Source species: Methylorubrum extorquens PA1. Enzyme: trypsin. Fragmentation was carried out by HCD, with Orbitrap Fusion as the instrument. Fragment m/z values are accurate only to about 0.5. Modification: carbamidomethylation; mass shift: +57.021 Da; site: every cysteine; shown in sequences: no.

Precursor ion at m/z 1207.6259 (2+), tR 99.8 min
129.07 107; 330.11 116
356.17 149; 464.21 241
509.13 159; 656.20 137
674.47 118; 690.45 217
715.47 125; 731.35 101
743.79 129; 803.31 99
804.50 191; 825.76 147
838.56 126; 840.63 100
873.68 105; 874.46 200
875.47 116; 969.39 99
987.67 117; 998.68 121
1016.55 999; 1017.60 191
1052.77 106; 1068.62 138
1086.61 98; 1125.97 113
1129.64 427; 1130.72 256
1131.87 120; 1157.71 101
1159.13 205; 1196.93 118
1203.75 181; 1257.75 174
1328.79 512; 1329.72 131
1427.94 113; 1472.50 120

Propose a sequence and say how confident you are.
SLLESSGEALVAQLPDNPEGFLK (prob. 0.99)

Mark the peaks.
1016.55 y9, 1328.79 y12, 1129.64 y10, 1130.72 y10+i, 464.21 y4, 690.45 y6, 874.46 b9, 804.50 y7, 1017.60 y9+i, 1257.75 y11, 1068.62 b11-H2O, 1329.72 y12+i, 674.47 b7, 987.67 b10, 875.47 b9+i, 1427.94 y13, 129.07 y1-H2O, 1157.71 b12, 803.31 b8, 1086.61 b11

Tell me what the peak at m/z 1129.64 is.
The signal at m/z 1129.64 is annotated y10: the last 10 residues (LPDNPEGFLK), charge 1+.